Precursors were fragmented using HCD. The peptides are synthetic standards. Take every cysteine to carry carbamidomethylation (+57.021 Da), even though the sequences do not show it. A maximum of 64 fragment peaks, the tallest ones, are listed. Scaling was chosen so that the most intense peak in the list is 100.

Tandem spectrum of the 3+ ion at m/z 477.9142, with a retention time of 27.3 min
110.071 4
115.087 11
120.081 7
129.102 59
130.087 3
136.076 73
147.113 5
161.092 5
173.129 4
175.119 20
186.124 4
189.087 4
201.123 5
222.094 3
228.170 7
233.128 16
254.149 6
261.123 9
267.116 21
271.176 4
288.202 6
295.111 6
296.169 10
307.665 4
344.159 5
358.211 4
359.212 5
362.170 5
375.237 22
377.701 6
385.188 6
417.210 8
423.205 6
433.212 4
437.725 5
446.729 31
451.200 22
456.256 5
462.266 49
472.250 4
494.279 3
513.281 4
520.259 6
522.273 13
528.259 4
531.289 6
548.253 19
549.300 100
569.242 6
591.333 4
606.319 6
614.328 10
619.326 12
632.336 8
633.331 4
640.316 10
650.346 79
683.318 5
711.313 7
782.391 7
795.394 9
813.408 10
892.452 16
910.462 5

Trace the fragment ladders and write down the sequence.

The neutral mass is 1430.721 Da for the 3+ precursor at m/z 477.9142.

y series, C-terminal end first, starting from the mass of water plus a proton (19.018):
y1 175.119: +156.101 = R
y2 288.202: +113.083 = L/I
y3 375.237: +87.035 = S
y4 462.266: +87.029 = S
y5 549.300: +87.034 = S
y6 650.346: +101.046 = T
y7 813.408: +163.062 = Y
y8 910.462: +97.054 = P
Going from the last y ion to the whole peptide (MH+): 521.27 = an unassigned stretch

Series: b; read from: N-terminus; start: a proton (1.007):
b2 228.170: +227.163 = maybe K + V; order not shown
b3 359.212: +131.042 = M
b4 522.273: +163.061 = Y
b5 619.326: +97.053 = P
b6 782.391: +163.065 = Y

Result: {227.163}MYPYTSSSLR, incomplete where a mass is shown. Read L as L or I.

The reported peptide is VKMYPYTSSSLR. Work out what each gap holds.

227.163 = VK (calculated 227.163)
The peptide's calculated mass is 1430.723 Da.

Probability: 98%
Identified fragments: 136.08 Imm-Y | 161.09 int. TS-CO | 173.13 int. SL-CO | 175.12 y1 | 189.09 int. TS | 201.12 int. SL | 228.17 b2 | 233.13 int. YP-CO | 261.12 int. YP | 267.12 int. MY-CO | 271.18 y2-NH3 | 288.20 y2 | 295.11 int. MY | 344.16 int. PYT-H2O | 358.21 y3-NH3 | 359.21 b3 | 362.17 int. PYT | 375.24 y3 | 423.21 int. KMY | 446.73 y8-H2O 2+ | 462.27 y4 | 494.28 a4 | 520.26 int. KMYP | 522.27 b4 | 528.26 y9-H2O 2+ | 531.29 y5-H2O | 549.30 y5 | 591.33 a5 | 619.33 b5 | 632.34 y6-H2O | 650.35 y6 | 782.39 b6 | 795.39 y7-H2O | 813.41 y7 | 892.45 y8-H2O | 910.46 y8